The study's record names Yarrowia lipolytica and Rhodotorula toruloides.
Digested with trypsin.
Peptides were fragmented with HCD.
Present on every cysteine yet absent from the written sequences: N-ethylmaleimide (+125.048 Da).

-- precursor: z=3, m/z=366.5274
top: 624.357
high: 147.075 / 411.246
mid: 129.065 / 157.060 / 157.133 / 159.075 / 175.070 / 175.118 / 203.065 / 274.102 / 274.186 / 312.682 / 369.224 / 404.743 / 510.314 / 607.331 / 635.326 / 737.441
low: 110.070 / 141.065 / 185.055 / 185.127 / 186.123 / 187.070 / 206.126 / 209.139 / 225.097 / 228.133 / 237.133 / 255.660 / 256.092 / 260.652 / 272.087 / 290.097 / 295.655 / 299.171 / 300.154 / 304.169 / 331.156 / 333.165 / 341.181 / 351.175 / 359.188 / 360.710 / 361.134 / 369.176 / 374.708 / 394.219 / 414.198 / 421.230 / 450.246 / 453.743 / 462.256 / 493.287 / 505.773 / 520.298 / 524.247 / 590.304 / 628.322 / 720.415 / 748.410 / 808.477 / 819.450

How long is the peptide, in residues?
The peptide has 10 residues.

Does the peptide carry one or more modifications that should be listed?
No modification to report.

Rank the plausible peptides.
SSDAINVHVR
Estimated confidence: very high, 99%
Lower-ranked matches: none found

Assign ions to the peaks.
110.070 is H immonium, 147.075 is a2, 157.060 is b2-H2O, 157.133 is internal-AI-CO, 159.075 is internal-DA-CO, 175.070 is b2, 175.118 is y1, 185.055 is internal-SD-H2O, 185.127 is internal-AI, 187.070 is internal-DA, 203.065 is internal-SD, 206.126 is y3++, 209.139 is internal-VH-CO, 228.133 is internal-IN, 237.133 is internal-VH, 255.660 is y4++, 256.092 is internal-SDA-H2O, 272.087 is b3-H2O, 274.102 is internal-SDA, 274.186 is y2, 290.097 is b3, 299.171 is internal-AIN, 300.154 is internal-DAI, 304.169 is y5-NH3++, 312.682 is y5++, 351.175 is internal-NVH, 360.710 is y6-NH3++, 361.134 is b4, 369.224 is y6++, 394.219 is y3-NH3, 404.743 is y7++, 411.246 is y3, 414.198 is internal-DAIN, 450.246 is internal-NVHV, 453.743 is y8-NH3++, 462.256 is y8++, 493.287 is y4-NH3, 505.773 is y9++, 510.314 is y4, 607.331 is y5-NH3, 624.357 is y5, 720.415 is y6-NH3, 737.441 is y6, 808.477 is y7